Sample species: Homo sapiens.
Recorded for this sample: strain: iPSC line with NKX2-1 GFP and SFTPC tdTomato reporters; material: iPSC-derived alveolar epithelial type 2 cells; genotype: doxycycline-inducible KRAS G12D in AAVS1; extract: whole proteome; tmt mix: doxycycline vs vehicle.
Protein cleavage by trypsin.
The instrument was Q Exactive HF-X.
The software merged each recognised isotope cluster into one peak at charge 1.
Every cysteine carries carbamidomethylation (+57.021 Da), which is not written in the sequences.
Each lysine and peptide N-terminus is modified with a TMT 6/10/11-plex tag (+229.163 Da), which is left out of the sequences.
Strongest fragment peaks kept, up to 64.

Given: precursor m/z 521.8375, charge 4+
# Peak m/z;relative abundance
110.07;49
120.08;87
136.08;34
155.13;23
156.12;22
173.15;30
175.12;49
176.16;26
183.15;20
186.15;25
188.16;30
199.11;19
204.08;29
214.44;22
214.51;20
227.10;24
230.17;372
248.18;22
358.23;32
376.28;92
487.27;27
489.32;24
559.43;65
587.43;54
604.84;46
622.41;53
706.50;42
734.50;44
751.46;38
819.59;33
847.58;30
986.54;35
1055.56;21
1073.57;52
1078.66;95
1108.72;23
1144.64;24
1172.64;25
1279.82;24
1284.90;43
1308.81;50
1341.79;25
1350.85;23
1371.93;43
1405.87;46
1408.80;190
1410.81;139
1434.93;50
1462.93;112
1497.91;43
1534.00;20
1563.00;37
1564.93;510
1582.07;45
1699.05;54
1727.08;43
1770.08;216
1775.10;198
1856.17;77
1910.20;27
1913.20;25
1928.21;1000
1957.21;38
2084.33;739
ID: KFLEKEVFK
Estimated confidence: 90%
Runners-up: none
Mods: only the fixed ones
Monoisotopic mass: 2083.3217 Da
Precursor mass error: -0.4 ppm
Matched intensity: 34%
Bonds covered: 7 of 8
Source protein: Protein polybromo-1 (PBRM1, Q86U86)
Residues: 1011-1019
Species: Homo sapiens
Peak annotations: F immonium = 120.08 | tag ion = 230.17 | y1 = 376.28 | a1 = 559.43 | b1 = 587.43 | y3 = 622.41 | a2 = 706.50 | b2 = 734.50 | y4 = 751.46 | a3 = 819.59 | b3 = 847.58 | y5 = 1108.72 | y7 = 1350.85 | a6 = 1434.93 | b6 = 1462.93 | y8 = 1497.91 | precursor = 2084.33